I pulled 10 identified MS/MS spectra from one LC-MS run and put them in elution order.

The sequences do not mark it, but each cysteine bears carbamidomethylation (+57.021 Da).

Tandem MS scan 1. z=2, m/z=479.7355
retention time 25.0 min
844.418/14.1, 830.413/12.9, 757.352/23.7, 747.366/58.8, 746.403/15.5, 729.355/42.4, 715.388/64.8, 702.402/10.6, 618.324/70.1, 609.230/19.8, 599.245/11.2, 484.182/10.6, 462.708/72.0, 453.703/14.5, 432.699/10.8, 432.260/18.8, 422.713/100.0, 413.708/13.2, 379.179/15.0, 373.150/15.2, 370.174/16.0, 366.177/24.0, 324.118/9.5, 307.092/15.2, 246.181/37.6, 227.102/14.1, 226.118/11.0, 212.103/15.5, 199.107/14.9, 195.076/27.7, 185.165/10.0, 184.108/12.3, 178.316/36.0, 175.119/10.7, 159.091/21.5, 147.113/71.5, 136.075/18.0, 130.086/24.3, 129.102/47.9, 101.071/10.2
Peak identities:
129.102,y1-H2O
130.086,y1-NH3
147.113,y1
159.091,immonium W
184.108,a2
195.076,b2-NH3
199.107,PE-CO internal
212.103,b2
227.102,PE internal
246.181,y2
324.118,b3-NH3
373.150,GEW internal
413.708,y7-H2O++
422.713,y7++
432.260,y3
599.245,PEGEW internal
618.324,y5
729.355,y6-H2O
747.366,y6
844.418,y7
Match: NPEGEWVK
Match confidence: confident, 99%
Modified residues: none; Bond coverage: 6 of 7; Observed mass: 957.456 Da; Order not fixed by the main ion series: G4-E5

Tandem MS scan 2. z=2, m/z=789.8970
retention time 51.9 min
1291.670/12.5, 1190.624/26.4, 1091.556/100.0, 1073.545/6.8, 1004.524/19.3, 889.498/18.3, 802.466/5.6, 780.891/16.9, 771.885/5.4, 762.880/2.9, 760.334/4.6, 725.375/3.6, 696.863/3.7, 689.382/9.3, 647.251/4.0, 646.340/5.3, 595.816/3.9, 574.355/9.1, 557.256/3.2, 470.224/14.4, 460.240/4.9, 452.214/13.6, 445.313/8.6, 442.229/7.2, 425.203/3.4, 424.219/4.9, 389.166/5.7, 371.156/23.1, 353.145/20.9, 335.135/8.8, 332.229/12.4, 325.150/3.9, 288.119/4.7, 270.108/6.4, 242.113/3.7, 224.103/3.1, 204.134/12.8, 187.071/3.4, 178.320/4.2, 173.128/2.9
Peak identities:
187.071,b2
204.134,y2
270.108,b3-H2O
288.119,b3
332.229,y3
371.156,b4-H2O
389.166,b4
445.313,y4
470.224,b5-H2O
557.256,b6-H2O
574.355,y5
595.816,y11++
646.340,y12++
689.382,y6
696.863,y13++
725.375,y14++
780.891,prec-H2O++
802.466,y7
889.498,y8
1004.524,y9
1073.545,y10-H2O
1091.556,y10
1190.624,y11
1291.670,y12
Match: EGTTVSDSLDELKGK
Match confidence: confident, 99%
Modified residues: none; Bond coverage: 13 of 14; Observed mass: 1577.779 Da; Order not fixed by the main ion series: G14-K15

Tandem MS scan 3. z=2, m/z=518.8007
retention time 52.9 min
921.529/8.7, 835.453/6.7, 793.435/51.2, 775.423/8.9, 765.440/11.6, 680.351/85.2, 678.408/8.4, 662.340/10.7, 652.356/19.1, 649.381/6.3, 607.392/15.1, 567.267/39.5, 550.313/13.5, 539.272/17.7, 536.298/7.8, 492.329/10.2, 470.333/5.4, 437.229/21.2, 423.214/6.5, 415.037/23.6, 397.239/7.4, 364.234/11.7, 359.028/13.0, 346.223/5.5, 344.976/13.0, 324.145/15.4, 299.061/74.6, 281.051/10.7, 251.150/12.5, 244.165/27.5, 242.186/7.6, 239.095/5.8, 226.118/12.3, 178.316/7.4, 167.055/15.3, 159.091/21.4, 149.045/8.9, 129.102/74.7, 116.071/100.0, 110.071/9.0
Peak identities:
110.071,immonium H
116.071,y1
159.091,immonium W
226.118,b3-H2O
242.186,IK internal
244.165,y2
251.150,HI internal
324.145,WH internal
364.234,HII internal
397.239,y6++
423.214,VWH internal
437.229,WHI internal
470.333,y4
492.329,HIIK internal
536.298,VWHI internal
539.272,a5
550.313,WHII internal
567.267,b5
607.392,y5
652.356,a6
662.340,b6-H2O
680.351,b6
765.440,a7
775.423,b7-H2O
793.435,b7
921.529,b8
Match: GSVWHIIKP
Match confidence: confident, 99%
Modified residues: none; Bond coverage: 6 of 8; Observed mass: 1035.587 Da; Order not fixed by the main ion series: G1-V3

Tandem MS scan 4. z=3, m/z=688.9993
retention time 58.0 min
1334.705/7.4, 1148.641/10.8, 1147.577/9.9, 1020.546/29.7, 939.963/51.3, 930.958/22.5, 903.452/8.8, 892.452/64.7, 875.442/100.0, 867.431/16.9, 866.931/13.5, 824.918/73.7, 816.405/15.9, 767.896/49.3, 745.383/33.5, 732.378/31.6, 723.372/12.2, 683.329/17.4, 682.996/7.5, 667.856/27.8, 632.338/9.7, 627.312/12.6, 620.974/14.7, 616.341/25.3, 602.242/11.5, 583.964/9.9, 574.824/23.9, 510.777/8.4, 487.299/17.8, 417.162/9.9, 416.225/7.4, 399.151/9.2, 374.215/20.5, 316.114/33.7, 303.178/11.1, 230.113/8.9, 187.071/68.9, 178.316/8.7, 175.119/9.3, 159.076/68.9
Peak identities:
159.076,a2
175.119,y1
187.071,b2
303.178,y3
316.114,b3
374.215,y4
399.151,b4-H2O
417.162,b4
487.299,y5
510.777,y9++
574.824,y10++
583.964,y16+++
602.242,b6
616.341,y6
632.338,y11++
667.856,y12++
682.996,prec-H2O+++
683.329,prec-NH3+++
723.372,y13-H2O++
732.378,y13++
745.383,y7
767.896,y14++
816.405,y15-NH3++
824.918,y15++
866.931,y16-NH3++
867.431,y16-NH3++ M+1
875.442,y16++
892.452,y8
930.958,y17-H2O++
939.963,y17++
1020.546,y9
1148.641,y10
1334.705,y12
Match: DAETNAEADKKFEELAGAR
Match confidence: confident, 99%
Modified residues: none; Bond coverage: 16 of 18; Observed mass: 2063.976 Da; Order not fixed by the main ion series: D1-A2, G17-A18

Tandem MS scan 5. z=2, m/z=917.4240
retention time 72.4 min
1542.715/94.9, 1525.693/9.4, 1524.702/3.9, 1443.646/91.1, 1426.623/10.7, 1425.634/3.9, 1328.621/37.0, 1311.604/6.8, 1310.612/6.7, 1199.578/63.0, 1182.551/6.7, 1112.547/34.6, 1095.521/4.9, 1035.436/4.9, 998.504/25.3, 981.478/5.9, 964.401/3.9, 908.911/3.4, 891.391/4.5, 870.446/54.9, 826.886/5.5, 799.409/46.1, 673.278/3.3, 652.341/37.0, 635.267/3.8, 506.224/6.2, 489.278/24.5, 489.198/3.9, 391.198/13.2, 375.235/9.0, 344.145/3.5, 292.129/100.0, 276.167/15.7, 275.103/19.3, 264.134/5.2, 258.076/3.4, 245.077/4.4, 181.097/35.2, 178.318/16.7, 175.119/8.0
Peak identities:
175.119,y1
245.077,DE internal
264.134,a2
275.103,b2-NH3
276.167,y2
292.129,b2
344.145,VDE internal
375.235,y3
391.198,b3
489.198,b4-NH3
489.278,y4
506.224,b4
635.267,b5
652.341,y5
799.409,y6
826.886,y14-H2O++
870.446,y7
908.911,prec-NH3++
964.401,b8
981.478,y8-NH3
998.504,y8
1035.436,b9
1095.521,y9-NH3
1112.547,y9
1182.551,y10-NH3
1199.578,y10
1310.612,y11-H2O
1311.604,y11-NH3
1328.621,y11
1425.634,y12-H2O
1426.623,y12-NH3
1443.646,y12
1524.702,y13-H2O
1525.693,y13-NH3
1542.715,y13
Match: YQVDESNQAFYNVTR
Match confidence: confident, 99%
Modified residues: none; Bond coverage: 13 of 14; Observed mass: 1832.833 Da; Order not fixed by the main ion series: Y1-Q2

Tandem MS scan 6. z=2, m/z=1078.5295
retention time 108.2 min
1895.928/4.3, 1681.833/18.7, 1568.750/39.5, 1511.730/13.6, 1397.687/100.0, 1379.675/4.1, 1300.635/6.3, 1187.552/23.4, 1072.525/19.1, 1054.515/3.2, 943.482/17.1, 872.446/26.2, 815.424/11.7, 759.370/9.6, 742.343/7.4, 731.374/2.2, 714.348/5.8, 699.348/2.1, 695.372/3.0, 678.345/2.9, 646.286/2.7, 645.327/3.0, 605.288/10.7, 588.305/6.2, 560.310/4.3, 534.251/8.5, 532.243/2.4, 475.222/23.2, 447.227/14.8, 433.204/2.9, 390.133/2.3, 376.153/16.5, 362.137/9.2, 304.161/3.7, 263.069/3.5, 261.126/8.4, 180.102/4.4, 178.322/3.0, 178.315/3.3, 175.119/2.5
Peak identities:
175.119,y1
261.126,b2
263.069,M(+15.99)D internal
304.161,y2
362.137,M(+15.99)DV internal
376.153,b3
433.204,y3
447.227,a4
475.222,b4
534.251,y4
560.310,a5
588.305,b5
605.288,y5
645.327,b6
695.372,b7-CH4SO
699.348,y13++
731.374,a7
742.343,b7-NH3
759.370,b7
815.424,y7
872.446,y8
943.482,y9
1054.515,y10-H2O
1072.525,y10
1187.552,y11
1300.635,y12
1379.675,y13-H2O
1397.687,y13
1511.730,y14
1568.750,y15
1681.833,y16
1895.928,y18
Match: IM(+15.99)DVLGNPIDEAGPIATEER
Match confidence: confident, 99%
Modified residues: oxidation on M2; Bond coverage: 17 of 19; Observed mass: 2155.044 Da; Order not fixed by the main ion series: I1-M2, P14-I15

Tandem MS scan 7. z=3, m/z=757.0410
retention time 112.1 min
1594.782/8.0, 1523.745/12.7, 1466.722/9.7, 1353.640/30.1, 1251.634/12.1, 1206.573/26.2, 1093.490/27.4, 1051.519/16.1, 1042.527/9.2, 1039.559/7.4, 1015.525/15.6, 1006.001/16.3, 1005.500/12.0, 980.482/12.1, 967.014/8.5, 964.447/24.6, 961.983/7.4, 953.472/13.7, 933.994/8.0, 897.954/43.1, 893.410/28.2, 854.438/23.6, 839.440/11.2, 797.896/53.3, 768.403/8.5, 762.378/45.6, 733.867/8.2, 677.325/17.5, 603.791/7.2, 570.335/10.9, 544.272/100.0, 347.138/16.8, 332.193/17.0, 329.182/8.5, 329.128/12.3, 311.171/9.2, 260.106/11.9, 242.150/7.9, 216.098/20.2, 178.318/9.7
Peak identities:
216.098,SQ internal
242.150,LAG internal
260.106,b3
311.171,QSL-H2O internal
329.128,b4-H2O
329.182,QSL internal
332.193,y3
347.138,b4
544.272,y5
603.791,y11++
677.325,y12++
733.867,y13++
762.378,y14++
797.896,y15++
854.438,y16++
893.410,y8
897.954,y17++
953.472,y18-NH3++
961.983,y18++
964.447,y9
1005.500,y19++
1006.001,y19++ M+1
1093.490,y10
1206.573,y11
1353.640,y12
1466.722,y13
1523.745,y14
1594.782,y15
Match: AGMSQSLAGLFLEAHPDPDNAK
Match confidence: probable, 90%
Modified residues: none; Bond coverage: 14 of 21; Observed mass: 2268.101 Da; Order not fixed by the main ion series: A1-M3, H15-D17, P18-D19, N20-K22

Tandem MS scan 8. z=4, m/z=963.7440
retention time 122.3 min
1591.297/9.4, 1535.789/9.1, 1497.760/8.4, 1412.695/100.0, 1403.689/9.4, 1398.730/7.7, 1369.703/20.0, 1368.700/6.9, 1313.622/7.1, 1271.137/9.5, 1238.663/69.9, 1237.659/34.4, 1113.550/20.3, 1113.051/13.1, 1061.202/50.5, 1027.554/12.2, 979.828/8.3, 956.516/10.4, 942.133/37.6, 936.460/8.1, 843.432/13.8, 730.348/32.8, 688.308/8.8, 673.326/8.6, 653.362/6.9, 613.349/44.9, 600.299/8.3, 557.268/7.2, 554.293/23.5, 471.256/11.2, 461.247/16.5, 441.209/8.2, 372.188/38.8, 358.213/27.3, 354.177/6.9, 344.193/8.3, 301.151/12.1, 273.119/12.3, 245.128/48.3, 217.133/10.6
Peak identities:
217.133,PF-CO internal
245.128,PF internal
273.119,SNA internal
301.151,b3
344.193,a4
354.177,b4-H2O
358.213,IPF internal
372.188,b4
461.247,y4
471.256,b5
600.299,PADTSK internal
653.362,b7-H2O
673.326,y6
730.348,y7
843.432,y8
942.133,y27+++
956.516,y9
979.828,y28+++
1027.554,y10
1061.202,y30+++
1113.051,y21++
1113.550,y21++ M+1
1237.659,y12-NH3
1271.137,b24++
1398.730,y14
1403.689,y27-H2O++
1412.695,y27++
1535.789,y15
1591.297,y30++
Match: VSNAVSIPFIPADTSKPNYTVDHSGNLALIGPDGTQR
Match confidence: probable, 90%
Modified residues: none; Bond coverage: 16 of 36; Observed mass: 3850.947 Da; Order not fixed by the main ion series: V1-N3, S6-I7, P8-F9, P11-K16, P17-D22, G25-L27, P32-D33, G34-R37

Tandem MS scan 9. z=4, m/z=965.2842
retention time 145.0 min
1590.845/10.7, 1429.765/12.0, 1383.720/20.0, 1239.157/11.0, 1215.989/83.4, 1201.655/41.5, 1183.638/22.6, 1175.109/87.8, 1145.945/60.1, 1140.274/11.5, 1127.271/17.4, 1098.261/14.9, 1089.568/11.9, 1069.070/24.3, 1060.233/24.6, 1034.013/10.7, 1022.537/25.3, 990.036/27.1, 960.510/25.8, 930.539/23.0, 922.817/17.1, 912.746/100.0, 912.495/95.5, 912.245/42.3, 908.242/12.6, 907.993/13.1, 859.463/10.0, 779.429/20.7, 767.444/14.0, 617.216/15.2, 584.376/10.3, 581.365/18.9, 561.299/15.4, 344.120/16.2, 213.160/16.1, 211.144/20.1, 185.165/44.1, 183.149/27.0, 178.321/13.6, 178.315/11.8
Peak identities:
183.149,IP-CO internal
185.165,a2
211.144,IP internal
213.160,b2
561.299,y5
581.365,PLGSLL internal
859.463,y9
912.245,y36++++
912.495,y36++++ M+1
912.746,y36++++ M+2
922.817,y28+++
960.510,y10
990.036,y20++
1022.537,y30+++
1060.233,y31+++
1069.070,y22++
1145.945,y34+++
1175.109,y24++
1183.638,y35+++
1215.989,y36+++
1239.157,y25++
1383.720,y28++
Match: VIPLGSLLWLSTTKPDGTPLARPVAAQDTGGAITGEVR
Match confidence: probable, 90%
Modified residues: none; Bond coverage: 13 of 37; Observed mass: 3857.108 Da; Order not fixed by the main ion series: V1-I2, G5-L7, W9-L10, S11-T13, P15-D16, G17-T18, P19-D28, G30-I33, T34-R38

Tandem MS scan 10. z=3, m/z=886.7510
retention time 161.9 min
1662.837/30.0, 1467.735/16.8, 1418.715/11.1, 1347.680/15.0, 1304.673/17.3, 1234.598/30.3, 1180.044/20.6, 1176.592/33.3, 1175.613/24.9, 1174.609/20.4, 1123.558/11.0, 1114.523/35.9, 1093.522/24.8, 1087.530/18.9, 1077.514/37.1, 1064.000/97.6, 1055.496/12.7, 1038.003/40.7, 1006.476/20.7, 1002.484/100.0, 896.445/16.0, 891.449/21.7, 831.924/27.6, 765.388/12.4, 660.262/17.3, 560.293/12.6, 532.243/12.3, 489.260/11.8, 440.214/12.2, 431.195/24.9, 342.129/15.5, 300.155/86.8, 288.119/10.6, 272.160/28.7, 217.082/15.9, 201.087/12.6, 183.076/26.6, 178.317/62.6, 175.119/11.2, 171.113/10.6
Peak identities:
171.113,AV internal
175.119,y1
183.076,b2-H2O
201.087,b2
272.160,a3
300.155,b3
431.195,b4
489.260,y4
532.243,b5
560.293,y5
660.262,PADFND internal
891.449,y8
1006.476,y9
1055.496,y19-NH3++
1064.000,y19++
1077.514,y10
1114.523,y20++
1176.592,y11
1180.044,y21++
1304.673,y12
1467.735,y13
Match: (+42.01)-SAVMTPADFNDYKVADMSLAAWGR
Match confidence: confident, 99%
Modified residues: acetylation on the N-terminus; Bond coverage: 13 of 23; Observed mass: 2657.231 Da; Order not fixed by the main ion series: S1-A2, P6-D11, M17-L19, A21-G23

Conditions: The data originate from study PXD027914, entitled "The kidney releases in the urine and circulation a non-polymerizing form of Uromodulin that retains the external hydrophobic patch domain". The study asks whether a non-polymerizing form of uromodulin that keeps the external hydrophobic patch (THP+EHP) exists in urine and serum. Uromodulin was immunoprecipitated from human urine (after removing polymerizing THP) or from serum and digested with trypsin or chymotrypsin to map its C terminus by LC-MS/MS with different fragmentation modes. Conditions of this sample: organism: Homo sapiens; method: Orbitrap Fusion Lumos, trypsin digest, EThcD. Digested with trypsin. MS/MS fragmentation: HCD.